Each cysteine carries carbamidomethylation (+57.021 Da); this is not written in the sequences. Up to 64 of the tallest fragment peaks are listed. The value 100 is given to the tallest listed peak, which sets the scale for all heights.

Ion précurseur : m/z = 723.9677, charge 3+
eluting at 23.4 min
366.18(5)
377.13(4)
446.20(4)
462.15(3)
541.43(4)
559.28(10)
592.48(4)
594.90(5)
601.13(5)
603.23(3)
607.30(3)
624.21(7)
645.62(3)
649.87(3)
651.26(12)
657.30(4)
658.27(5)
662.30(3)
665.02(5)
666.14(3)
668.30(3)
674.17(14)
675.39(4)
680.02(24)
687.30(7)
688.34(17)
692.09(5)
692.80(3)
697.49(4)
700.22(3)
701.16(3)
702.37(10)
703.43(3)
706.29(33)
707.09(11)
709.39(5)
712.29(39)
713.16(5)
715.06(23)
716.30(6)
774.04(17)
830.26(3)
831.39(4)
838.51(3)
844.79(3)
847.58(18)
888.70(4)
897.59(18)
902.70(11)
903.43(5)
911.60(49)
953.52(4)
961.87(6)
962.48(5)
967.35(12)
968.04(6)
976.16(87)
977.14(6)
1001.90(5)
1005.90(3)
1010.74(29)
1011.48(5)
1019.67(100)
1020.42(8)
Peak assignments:
624.21  y5
897.59  y15^2+
377.13  b3 +CSE
603.23  b5 +PE
830.26  b7 +KV
774.04  b13^2+
847.58  b14^2+ +F
911.60  b15^2+ +Q
976.16  b16^2+ +E
651.26  b16^3+
1019.67  b17^2+ +S
680.02  b17^3+
967.35  b16-17^2+ or b16-18^2+
Putative peptide: CSEPEKVDKDNEDFQESN
ID confidence: 99%
Modified residues: only the fixed ones | Elemental formula: C87H132N24O39S | Theoretical neutral mass: 2168.8804 Da | Precursor error: +0.4 ppm | Backbone bonds with an ion: 8 of 17 | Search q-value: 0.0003 | Source protein: Ceruloplasmin (CP, P00450) | Location: 240-257 | Measured neutral mass: 2168.881 Da | Order taken from the database: C1-E3, P4-E5, K6-V7, D8-D13

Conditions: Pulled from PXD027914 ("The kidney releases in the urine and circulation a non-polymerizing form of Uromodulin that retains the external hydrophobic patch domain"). The sample originates from Homo sapiens. Enzyme used for proteolysis: chymotrypsin. Fragmentation was carried out by CID. Low-resolution MS/MS; allow 0.5 m/z on fragment masses.